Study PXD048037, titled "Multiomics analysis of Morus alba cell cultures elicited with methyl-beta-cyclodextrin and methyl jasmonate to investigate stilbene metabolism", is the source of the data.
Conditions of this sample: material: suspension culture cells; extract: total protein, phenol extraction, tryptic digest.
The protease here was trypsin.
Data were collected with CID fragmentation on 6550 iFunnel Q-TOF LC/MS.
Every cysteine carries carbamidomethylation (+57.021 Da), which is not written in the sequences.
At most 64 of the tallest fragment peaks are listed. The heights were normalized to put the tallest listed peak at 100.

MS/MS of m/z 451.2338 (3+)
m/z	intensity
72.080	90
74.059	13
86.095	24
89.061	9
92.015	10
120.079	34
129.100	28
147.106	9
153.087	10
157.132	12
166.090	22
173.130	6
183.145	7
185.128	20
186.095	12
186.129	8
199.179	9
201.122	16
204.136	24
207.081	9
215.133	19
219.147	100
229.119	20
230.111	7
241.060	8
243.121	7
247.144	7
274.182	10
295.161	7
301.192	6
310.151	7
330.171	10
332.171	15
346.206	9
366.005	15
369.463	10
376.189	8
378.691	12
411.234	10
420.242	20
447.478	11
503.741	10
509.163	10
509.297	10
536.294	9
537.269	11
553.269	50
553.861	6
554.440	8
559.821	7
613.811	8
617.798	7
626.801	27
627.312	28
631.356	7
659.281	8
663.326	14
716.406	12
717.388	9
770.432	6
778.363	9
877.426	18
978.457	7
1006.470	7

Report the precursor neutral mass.
1350.680 Da. Working: subtract the proton mass 1.00728 from the m/z, then multiply by 3.

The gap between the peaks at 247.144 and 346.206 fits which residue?
A gap of 99.062 fits valine (V), residue mass 99.068.

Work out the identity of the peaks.
y1^2+ = 74.059, y2 = 204.136, y6 = 663.326, y6^2+ = 332.171, y7 = 778.363, y8 = 877.426, y9 = 1006.470, y9^2+ = 503.741, y10^2+ = 553.269, y11^2+ = 626.801, b2 = 247.144, b3 = 346.206, y11-18^2+ = 617.798, a2 = 219.147, VE-28 internal = 201.122, VE internal = 229.119, FVE internal = 376.189, imm. V = 72.080, imm. F = 120.079

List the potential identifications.
VFVEVDTDKDGK
Match probability: 0.90
Runners-up: -